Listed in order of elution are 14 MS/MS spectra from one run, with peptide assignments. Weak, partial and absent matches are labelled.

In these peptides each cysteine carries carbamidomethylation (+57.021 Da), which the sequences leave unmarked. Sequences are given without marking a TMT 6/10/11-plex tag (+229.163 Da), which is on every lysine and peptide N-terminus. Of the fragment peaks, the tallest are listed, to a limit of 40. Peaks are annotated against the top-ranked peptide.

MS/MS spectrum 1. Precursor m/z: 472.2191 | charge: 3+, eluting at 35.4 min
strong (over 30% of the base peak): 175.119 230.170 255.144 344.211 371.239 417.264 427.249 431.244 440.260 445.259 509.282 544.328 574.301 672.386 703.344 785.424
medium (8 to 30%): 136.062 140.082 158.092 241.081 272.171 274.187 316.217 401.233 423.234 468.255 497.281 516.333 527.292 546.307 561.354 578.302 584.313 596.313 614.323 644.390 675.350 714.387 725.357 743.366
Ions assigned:
| m/z | ion |
|---|---|
| 175.119 | y1 +R |
| 274.187 | y2 +V |
| 371.239 | y3 +P |
| 344.211 | b1 +N |
| 445.259 | b2 +T |
| 574.301 | b3 +E |
| 703.344 | b4 +E |
| 158.092 | y1-NH3 |
| 440.260 | y4-H3PO4 |
| 527.292 | y5-H3PO4 |
| 614.323 | y6-H3PO4 |
| 743.366 | y7-H3PO4 |
| 427.249 | b2-H2O |
| 316.217 | a1 |
| 417.264 | a2 |
| 546.307 | a3 |
| 675.350 | a4 |
| 230.170 | cleaved tag |
Matches:
- NTEESSS[+79.9663]PVR	very likely
- NTEESS[+79.9663]SPVR	long shot
Positional isomers that this scan does not fully resolve.
Calculated monoisotopic mass: 1413.6340 Da; Share of listed intensity explained: 57%; Organism: Homo sapiens

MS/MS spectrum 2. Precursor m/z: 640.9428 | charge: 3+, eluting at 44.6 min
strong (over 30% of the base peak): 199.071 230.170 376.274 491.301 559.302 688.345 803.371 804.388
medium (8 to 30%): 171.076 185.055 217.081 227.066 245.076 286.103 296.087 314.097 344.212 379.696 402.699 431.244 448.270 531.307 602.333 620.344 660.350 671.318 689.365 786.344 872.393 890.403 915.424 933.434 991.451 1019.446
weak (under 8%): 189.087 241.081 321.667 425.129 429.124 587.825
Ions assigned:
| m/z | ion |
|---|---|
| 376.274 | y1 +K |
| 491.301 | y2 +D |
| 620.344 | y3 +E |
| 344.212 | b1 +N |
| 431.244 | b2 +S |
| 559.302 | b3 +Q |
| 688.345 | b4 +E |
| 803.371 | b5 +D |
| 890.403 | b6 +S |
| 1019.446 | b7 +E |
| 602.333 | y3-H2O |
| 689.365 | y4-H3PO4 |
| 804.388 | y5-H3PO4 |
| 402.699 | y5-H3PO4++ |
| 933.434 | y6-H3PO4 |
| 671.318 | b4-NH3 |
| 786.344 | b5-NH3 |
| 872.393 | b6-H2O |
| 531.307 | a3 |
| 660.350 | a4 |
| 991.451 | a7 |
| 189.087 | internal SE-CO |
| 199.071 | internal SE-H2O |
| 217.081 | internal SE |
| 227.066 | internal ED-H2O |
| 245.076 | internal ED |
| 230.170 | cleaved tag |
Matches:
- NSQEDSEDS[+79.9663]EDK	near certain
Calculated monoisotopic mass: 1919.8039 Da; Share of listed intensity explained: 84%; Organism: Homo sapiens

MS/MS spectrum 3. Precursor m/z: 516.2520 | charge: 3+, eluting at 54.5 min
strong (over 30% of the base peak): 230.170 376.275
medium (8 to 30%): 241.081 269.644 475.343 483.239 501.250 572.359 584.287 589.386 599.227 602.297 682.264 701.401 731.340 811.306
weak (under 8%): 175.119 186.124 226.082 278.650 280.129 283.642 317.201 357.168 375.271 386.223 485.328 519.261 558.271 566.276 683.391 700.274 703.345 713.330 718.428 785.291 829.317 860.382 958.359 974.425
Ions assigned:
| m/z | ion |
|---|---|
| 376.275 | y1 +K |
| 475.343 | y2 +V |
| 589.386 | y3 +N |
| 718.428 | y4 +E |
| 317.201 | b1 +S |
| 599.227 | b3 +S[+79.9663]D |
| 700.274 | b4 +T |
| 829.317 | b5 +E |
| 958.359 | b6 +E |
| 572.359 | y3-NH3 |
| 701.401 | y4-NH3 |
| 386.223 | b2-H3PO4 |
| 501.250 | b3-H3PO4 |
| 602.297 | b4-H3PO4 |
| 682.264 | b4-H2O |
| 731.340 | b5-H3PO4 |
| 811.306 | b5-H2O |
| 860.382 | b6-H3PO4 |
| 974.425 | b7-H3PO4 |
| 230.170 | cleaved tag |
Matches:
- SS[+79.9663]DTEENVK	very likely
Calculated monoisotopic mass: 1545.7329 Da; Share of listed intensity explained: 74%; Organism: Homo sapiens

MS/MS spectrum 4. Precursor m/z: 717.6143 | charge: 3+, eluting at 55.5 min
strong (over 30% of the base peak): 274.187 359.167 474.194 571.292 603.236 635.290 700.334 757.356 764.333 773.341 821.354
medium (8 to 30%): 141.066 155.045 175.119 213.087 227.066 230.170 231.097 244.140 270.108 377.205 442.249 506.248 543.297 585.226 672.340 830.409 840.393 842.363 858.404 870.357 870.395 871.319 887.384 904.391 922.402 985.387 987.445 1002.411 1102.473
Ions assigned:
| m/z | ion |
|---|---|
| 175.119 | y1 +R |
| 871.319 | y7 |
| 377.205 | b1 +M[+15.9949] |
| 506.248 | b2 +E |
| 635.290 | b3 +E |
| 764.333 | b4 +E |
| 821.354 | b5 +G |
| 922.402 | b6 +T |
| 244.140 | y2-H3PO4 |
| 359.167 | y3-H3PO4 |
| 474.194 | y4-H3PO4 |
| 603.236 | y5-H3PO4 |
| 773.341 | y7-H3PO4 |
| 887.384 | y8-H3PO4 |
| 1002.411 | y9-H3PO4 |
| 442.249 | b2-CH4SO |
| 571.292 | b3-CH4SO |
| 700.334 | b4-CH4SO |
| 757.356 | b5-CH4SO |
| 858.404 | b6-CH4SO |
| 904.391 | b6-H2O |
| 987.445 | b7-CH4SO |
| 1102.473 | b8-CH4SO |
| 213.087 | internal TE-H2O |
| 231.097 | internal TE |
| 230.170 | cleaved tag |
Matches:
- M[+15.9949]EEEGTEDNGLEDDS[+79.9663]R	near certain
Calculated monoisotopic mass: 2149.8198 Da; Share of listed intensity explained: 78%; Organism: Homo sapiens

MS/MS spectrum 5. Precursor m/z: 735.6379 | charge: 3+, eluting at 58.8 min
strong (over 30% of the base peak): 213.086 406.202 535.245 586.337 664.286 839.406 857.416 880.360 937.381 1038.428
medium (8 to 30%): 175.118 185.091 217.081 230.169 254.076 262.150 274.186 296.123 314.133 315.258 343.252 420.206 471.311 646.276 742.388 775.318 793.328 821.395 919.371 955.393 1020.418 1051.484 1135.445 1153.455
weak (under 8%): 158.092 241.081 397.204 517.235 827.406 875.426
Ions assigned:
| m/z | ion |
|---|---|
| 175.118 | y1 +R |
| 262.150 | y2 +S |
| 406.202 | y4 +GS |
| 535.245 | y5 +E |
| 664.286 | y6 +E |
| 793.328 | y7 +E |
| 880.360 | y8 +S |
| 937.381 | y9 +G |
| 1038.428 | y10 +T |
| 1153.455 | y11 +D |
| 343.252 | b1 +L |
| 471.311 | b2 +Q |
| 586.337 | b3 +D |
| 955.393 | b6 +SS[+79.9663]D |
| 158.092 | y1-NH3 |
| 517.235 | y5-H2O |
| 646.276 | y6-H2O |
| 775.318 | y7-H2O |
| 919.371 | y9-H2O |
| 1020.418 | y10-H2O |
| 1135.445 | y11-H2O |
| 742.388 | b5-H3PO4 |
| 857.416 | b6-H3PO4 |
| 315.258 | a1 |
| 185.091 | internal DP-CO |
| 213.086 | internal DP |
| 217.081 | internal DT |
| 296.123 | internal PDT-H2O |
| 314.133 | internal PDT |
| 230.169 | cleaved tag |
Matches:
- LQDSS[+79.9663]DPDTGSEEEGSSR	toss-up
- LQDS[+79.9663]SDPDTGSEEEGSSR	toss-up
Positional isomers that this scan does not fully resolve.
Organism: Homo sapiens

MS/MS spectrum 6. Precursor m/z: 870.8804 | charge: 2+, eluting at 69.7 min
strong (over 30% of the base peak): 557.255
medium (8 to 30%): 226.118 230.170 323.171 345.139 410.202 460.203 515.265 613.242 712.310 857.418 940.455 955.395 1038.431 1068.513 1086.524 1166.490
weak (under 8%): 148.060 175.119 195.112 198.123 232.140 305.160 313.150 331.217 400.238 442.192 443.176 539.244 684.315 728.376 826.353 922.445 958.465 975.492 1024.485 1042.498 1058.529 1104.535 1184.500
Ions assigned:
| m/z | ion |
|---|---|
| 148.060 | y1 +E |
| 460.203 | y4 +PQS |
| 557.255 | y5 +P |
| 331.217 | b1 +T |
| 613.242 | b3 +S[+79.9663]D |
| 712.310 | b4 +V |
| 826.353 | b5 +N |
| 955.395 | b6 +E |
| 1184.500 | b8 +TQ |
| 345.139 | y3-H2O |
| 442.192 | y4-H2O |
| 443.176 | y4-NH3 |
| 539.244 | y5-H2O |
| 400.238 | b2-H3PO4 |
| 515.265 | b3-H3PO4 |
| 728.376 | b5-H3PO4 |
| 857.418 | b6-H3PO4 |
| 958.465 | b7-H3PO4 |
| 1038.431 | b7-H2O |
| 1086.524 | b8-H3PO4 |
| 1166.490 | b8-H2O |
| 684.315 | a4 |
| 195.112 | internal PP |
| 198.123 | internal QP-CO |
| 226.118 | internal QP |
| 313.150 | internal PQS |
| 323.171 | internal QPP |
| 410.202 | internal PPQS |
| 230.170 | cleaved tag |
Matches:
- TS[+79.9663]DVNETQPPQSE	near certain
Calculated monoisotopic mass: 1739.7454 Da; Share of listed intensity explained: 81%; Organism: Homo sapiens

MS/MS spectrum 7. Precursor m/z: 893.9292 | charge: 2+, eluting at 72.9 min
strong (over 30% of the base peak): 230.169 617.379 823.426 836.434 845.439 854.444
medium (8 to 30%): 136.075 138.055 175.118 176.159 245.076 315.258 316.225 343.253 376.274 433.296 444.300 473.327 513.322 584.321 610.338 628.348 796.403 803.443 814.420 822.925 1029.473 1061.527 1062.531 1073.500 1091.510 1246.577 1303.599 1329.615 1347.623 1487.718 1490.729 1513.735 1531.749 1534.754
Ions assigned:
| m/z | ion |
|---|---|
| 376.274 | y1 +K |
| 433.296 | y2 +G |
| 617.379 | y4 +PS |
| 803.443 | y6 +GE |
| 1061.527 | y8 +EE |
| 343.253 | b1 +L |
| 444.300 | b2 +T |
| 513.322 | b3-H3PO4 |
| 628.348 | b4-H3PO4 |
| 315.258 | a1 |
| 230.169 | cleaved tag |
| 1062.531 | y8 M+1 |
Matches:
- LTS[+79.9663]DEEGEPSGK	near certain
Calculated monoisotopic mass: 1785.8439 Da; Share of listed intensity explained: 35%; Organism: Homo sapiens

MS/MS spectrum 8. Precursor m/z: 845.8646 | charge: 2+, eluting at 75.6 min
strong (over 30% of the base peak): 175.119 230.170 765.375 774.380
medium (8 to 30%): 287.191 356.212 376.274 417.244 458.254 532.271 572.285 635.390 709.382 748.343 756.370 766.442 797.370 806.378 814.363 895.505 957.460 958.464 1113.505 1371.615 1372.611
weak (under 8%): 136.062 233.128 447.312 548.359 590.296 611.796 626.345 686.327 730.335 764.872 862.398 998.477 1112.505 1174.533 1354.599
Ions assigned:
| m/z | ion |
|---|---|
| 175.119 | y1 +R |
| 417.244 | y3 +IE |
| 532.271 | y4 +D |
| 287.191 | b1 +G |
| 730.335 | y6-CH4SO |
| 957.460 | y8-CH4SO |
| 356.212 | b2-H3PO4 |
| 572.285 | b4-H3PO4 |
| 686.327 | b5-H3PO4 |
| 230.170 | cleaved tag |
Matches:
- GS[+79.9663]TDNLM[+15.9949]DDIER	very likely
- GST[+79.9663]DNLM[+15.9949]DDIER	long shot
Positional isomers that this scan does not fully resolve.
Calculated monoisotopic mass: 1689.7120 Da; Share of listed intensity explained: 28%; Organism: Homo sapiens

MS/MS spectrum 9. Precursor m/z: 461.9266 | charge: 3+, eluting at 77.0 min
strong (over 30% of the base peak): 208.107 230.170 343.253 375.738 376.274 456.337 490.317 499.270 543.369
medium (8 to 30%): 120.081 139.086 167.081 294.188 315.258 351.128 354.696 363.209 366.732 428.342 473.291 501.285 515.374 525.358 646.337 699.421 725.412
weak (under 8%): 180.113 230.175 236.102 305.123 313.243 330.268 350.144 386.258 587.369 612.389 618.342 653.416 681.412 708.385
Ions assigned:
| m/z | ion |
|---|---|
| 376.274 | y1 +K |
| 490.317 | y2 +N |
| 587.369 | y3 +P |
| 294.188 | y3++ |
| 343.253 | b1 +I |
| 456.337 | b2 +I |
| 543.369 | b3 +S |
| 473.291 | y2-NH3 |
| 525.358 | b3-H2O |
| 612.389 | b4-H2O |
| 699.421 | b5-H3PO4 |
| 315.258 | a1 |
| 428.342 | a2 |
| 515.374 | a3 |
| 230.170 | cleaved tag |
Matches:
- IISSS[+79.9663]PNK	likely
- IISS[+79.9663]SPNK	long shot
- IIS[+79.9663]SSPNK	long shot
Positional isomers that this scan does not fully resolve.
Organism: Homo sapiens

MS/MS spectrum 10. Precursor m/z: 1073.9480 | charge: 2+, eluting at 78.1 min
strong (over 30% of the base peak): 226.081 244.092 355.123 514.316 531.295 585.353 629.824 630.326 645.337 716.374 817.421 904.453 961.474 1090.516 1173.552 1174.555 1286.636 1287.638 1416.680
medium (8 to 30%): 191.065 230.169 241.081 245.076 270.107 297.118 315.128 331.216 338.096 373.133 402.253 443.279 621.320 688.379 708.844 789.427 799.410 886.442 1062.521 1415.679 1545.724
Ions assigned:
| m/z | ion |
|---|---|
| 191.065 | y2 +GD |
| 331.216 | b1 +T |
| 402.253 | b2 +A |
| 531.295 | b3 +E |
| 645.337 | b4 +N |
| 716.374 | b5 +A |
| 817.421 | b6 +T |
| 904.453 | b7 +S |
| 961.474 | b8 +G |
| 1090.516 | b9 +E |
| 244.092 | y3-H2O |
| 373.133 | y4-H2O |
| 799.410 | b6-H2O |
| 886.442 | b7-H2O |
| 1173.552 | b10-H3PO4 |
| 1286.636 | b11-H3PO4 |
| 1415.679 | b12-H3PO4 |
| 688.379 | a5 |
| 789.427 | a6 |
| 1062.521 | a9 |
| 297.118 | internal AEN-H2O |
| 315.128 | internal AEN |
| 230.169 | cleaved tag |
| 1174.555 | b10-H3PO4 M+1 |
| 1287.638 | b11-H3PO4 M+1 |
Matches:
- TAENATSGET[+79.9663]LEENEAGD	near certain
Calculated monoisotopic mass: 2145.8790 Da; Share of listed intensity explained: 66%; Organism: Homo sapiens

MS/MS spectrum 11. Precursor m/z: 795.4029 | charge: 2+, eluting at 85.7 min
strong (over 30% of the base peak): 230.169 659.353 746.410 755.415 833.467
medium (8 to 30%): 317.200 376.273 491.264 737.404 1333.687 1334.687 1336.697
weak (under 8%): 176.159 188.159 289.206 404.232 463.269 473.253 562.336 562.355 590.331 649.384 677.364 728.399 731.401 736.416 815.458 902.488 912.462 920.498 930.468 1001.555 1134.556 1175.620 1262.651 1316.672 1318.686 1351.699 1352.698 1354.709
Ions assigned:
| m/z | ion |
|---|---|
| 376.273 | y1 +K |
| 562.355 | y2 +W |
| 649.384 | y3 +S |
| 736.416 | y4 +S |
| 833.467 | y5 +P |
| 317.200 | b1 +S |
| 404.232 | b2 +S |
| 491.264 | b3 +S |
| 590.331 | b4 +V |
| 815.458 | y5-H2O |
| 902.488 | y6-H3PO4 |
| 1001.555 | y7-H3PO4 |
| 1175.620 | y9-H3PO4 |
| 473.253 | b3-H2O |
| 659.353 | b5-H3PO4 |
| 930.468 | b8-H3PO4 |
| 289.206 | a1 |
| 463.269 | a3 |
| 562.336 | a4 |
| 746.410 | parent-H3PO4++ |
| 230.169 | cleaved tag |
Matches:
- SSSVS[+79.9663]PSSWK	near certain
Calculated monoisotopic mass: 1588.7904 Da; Share of listed intensity explained: 67%; Organism: Homo sapiens

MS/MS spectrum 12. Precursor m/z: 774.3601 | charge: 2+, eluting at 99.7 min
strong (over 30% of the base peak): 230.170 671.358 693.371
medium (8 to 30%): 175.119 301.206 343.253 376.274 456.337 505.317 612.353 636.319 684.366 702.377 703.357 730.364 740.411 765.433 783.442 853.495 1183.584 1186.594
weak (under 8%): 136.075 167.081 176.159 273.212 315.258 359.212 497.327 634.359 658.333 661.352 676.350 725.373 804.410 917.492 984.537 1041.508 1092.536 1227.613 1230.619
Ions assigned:
| m/z | ion |
|---|---|
| 175.119 | y1 +R |
| 301.206 | b1 +A |
| 676.350 | b4 +M[+15.9949]LD |
| 804.410 | b5 +Q |
| 917.492 | b6 +L |
| 497.327 | b3-CH4SO |
| 612.353 | b4-CH4SO |
| 740.411 | b5-CH4SO |
| 853.495 | b6-CH4SO |
| 984.537 | b7-CH4SO |
| 273.212 | a1 |
| 725.373 | parent-H3PO4++ |
| 230.170 | cleaved tag |
Matches:
- AM[+15.9949]LDQLMGTS[+79.9663]R	toss-up
- AM[+15.9949]LDQLMGT[+79.9663]SR	long shot
Positional isomers that this scan does not fully resolve.
Organism: Homo sapiens

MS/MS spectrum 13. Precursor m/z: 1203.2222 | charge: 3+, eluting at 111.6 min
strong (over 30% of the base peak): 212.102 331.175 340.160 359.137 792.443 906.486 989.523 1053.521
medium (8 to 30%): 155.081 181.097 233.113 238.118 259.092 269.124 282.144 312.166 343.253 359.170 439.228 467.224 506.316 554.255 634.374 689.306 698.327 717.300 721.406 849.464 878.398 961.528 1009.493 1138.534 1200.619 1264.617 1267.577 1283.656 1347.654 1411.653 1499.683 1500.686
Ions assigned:
| m/z | ion |
|---|---|
| 233.113 | y2 +VD |
| 1499.683 | y16 |
| 343.253 | b1 +L |
| 506.316 | b2 +Y |
| 634.374 | b3 +Q |
| 721.406 | b4 +S |
| 792.443 | b5 +A |
| 849.464 | b6 +G |
| 906.486 | b7 +G |
| 1053.521 | b8 +M[+15.9949] |
| 1264.617 | b11 +PGG |
| 1411.653 | b12 +M[+15.9949] |
| 989.523 | b8-CH4SO |
| 1200.619 | b11-CH4SO |
| 1347.654 | b12-CH4SO |
| 212.102 | internal PGG |
| 269.124 | internal PGGG |
| 282.144 | internal PPS |
| 340.160 | internal PGGGA |
| 359.137 | internal GGM[+15.9949]P |
| 359.170 | internal PGGF |
| 467.224 | internal PPSGGA |
| 1500.686 | y16 M+1 |
Matches:
- LYQSAGGM[+15.9949]PGGM[+15.9949]PGGFPGGGAPPSGGASSGPTIEEVD	very likely
Calculated monoisotopic mass: 3606.6446 Da; Share of listed intensity explained: 72%; Organism: Homo sapiens

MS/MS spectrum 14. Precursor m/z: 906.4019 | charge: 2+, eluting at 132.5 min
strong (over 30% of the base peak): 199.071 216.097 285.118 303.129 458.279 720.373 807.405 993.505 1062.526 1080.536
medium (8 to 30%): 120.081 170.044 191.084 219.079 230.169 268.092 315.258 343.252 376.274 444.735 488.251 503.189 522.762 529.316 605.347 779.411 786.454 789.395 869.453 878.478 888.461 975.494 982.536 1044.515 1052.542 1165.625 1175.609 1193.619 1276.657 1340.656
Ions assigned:
| m/z | ion |
|---|---|
| 343.252 | b1 +I |
| 458.279 | b2 +D |
| 605.347 | b3 +F |
| 720.373 | b4 +D |
| 807.405 | b5 +S |
| 993.505 | b7 +VS |
| 1080.536 | b8 +S |
| 1193.619 | b9 +I |
| 1340.656 | b10 +M[+15.9949] |
| 216.097 | y2-H3PO4 |
| 303.129 | y3-H3PO4 |
| 789.395 | b5-H2O |
| 888.461 | b6-H2O |
| 975.494 | b7-H2O |
| 1062.526 | b8-H2O |
| 1175.609 | b9-H2O |
| 1276.657 | b10-CH4SO |
| 315.258 | a1 |
| 779.411 | a5 |
| 1052.542 | a8 |
| 1165.625 | a9 |
| 191.084 | internal M[+15.9949]A-CO |
| 219.079 | internal M[+15.9949]A |
| 120.081 | F immonium |
| 230.169 | cleaved tag |
Matches:
- IDFDSVSSIM[+15.9949]ASS[+79.9663]Q	very likely
- IDFDSVSSIM[+15.9949]AS[+79.9663]SQ	long shot
Positional isomers that this scan does not fully resolve.
Calculated monoisotopic mass: 1810.7899 Da; Share of listed intensity explained: 72%; Organism: Homo sapiens

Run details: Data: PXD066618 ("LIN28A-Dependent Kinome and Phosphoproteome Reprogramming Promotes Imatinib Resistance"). Sample source (organism): Homo sapiens. The study compares the proteome and phosphoproteome of the K562 chronic myeloid leukemia cell line with an imatinib-resistant derivative (ImR), cultured with or without imatinib, to find mediators of tyrosine kinase inhibitor resistance. Further TMT plexes compare ImR cells with LIN28A shRNA knockdown against scrambled control, and K562 cells overexpressing LIN28A against empty vector. Each run is a high-pH fraction of one multiplexed TMT-11plex pool, so conditions are mixed within each run. Conditions of this sample: material: cells; medium: IMDM with GlutaMAX and 10% fetal bovine serum; extract: pSer/pThr phosphopeptides (Ti4+-IMAC). The sample was digested using trypsin. Fragment spectra were generated by HCD and measured on Q Exactive Plus.